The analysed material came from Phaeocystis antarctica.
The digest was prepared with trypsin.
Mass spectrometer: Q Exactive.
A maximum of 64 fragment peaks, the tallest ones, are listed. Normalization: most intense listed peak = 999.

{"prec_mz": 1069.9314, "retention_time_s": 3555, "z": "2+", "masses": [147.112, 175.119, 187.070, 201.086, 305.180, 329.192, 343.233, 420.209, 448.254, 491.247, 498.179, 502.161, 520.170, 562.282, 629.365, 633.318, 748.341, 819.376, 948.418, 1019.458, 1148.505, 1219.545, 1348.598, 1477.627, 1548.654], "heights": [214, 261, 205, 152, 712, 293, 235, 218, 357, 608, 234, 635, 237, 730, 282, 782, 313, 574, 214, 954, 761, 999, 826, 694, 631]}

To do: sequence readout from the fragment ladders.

A precursor at m/z 1069.9314 with charge 2+ means a neutral mass of 2137.848 Da.

With water plus a proton (19.018) as the starting point, the y ladder from the C-terminus reads:
y1 147.112: +128.094 = K
y3 305.180: +158.068 = possibly A + S, or G + T (order not shown)
y4 420.209: +115.029 = D
y5 491.247: +71.038 = A
y6 562.282: +71.035 = A
y7 633.318: +71.036 = A
y8 748.341: +115.023 = D
y9 819.376: +71.035 = A
y10 948.418: +129.042 = E
y11 1019.458: +71.040 = A
y12 1148.505: +129.047 = E
y13 1219.545: +71.040 = A
y14 1348.598: +129.053 = E
y15 1477.627: +129.029 = E
y16 1548.654: +71.027 = A
From the last y ion up to MH+: 590.20 = a gap of unknown composition

Sequence with mass gaps: [590.20 Da]AEEAEAEADAAAD[158.068 Da]K.

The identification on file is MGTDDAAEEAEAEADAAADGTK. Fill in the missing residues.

590.20 = MGTDDA (calculated 590.201)
158.068 = GT (calculated 158.069)
Its calculated mass is 2137.859 Da, and the precursor gives 2137.848.

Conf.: 0.90
Peak annotations:
ion	m/z
y13	1219.545
y11	1019.458
y14	1348.598
y7	633.318
y12	1148.505
y6	562.282
y3	305.180
y15	1477.627
b5-H2O	502.161
y16	1548.654
y5	491.247
y9	819.376
y8	748.341
b5	520.170
y4	420.209
y1	147.112
y10	948.418
internal-DA	187.070
internal-AE	201.086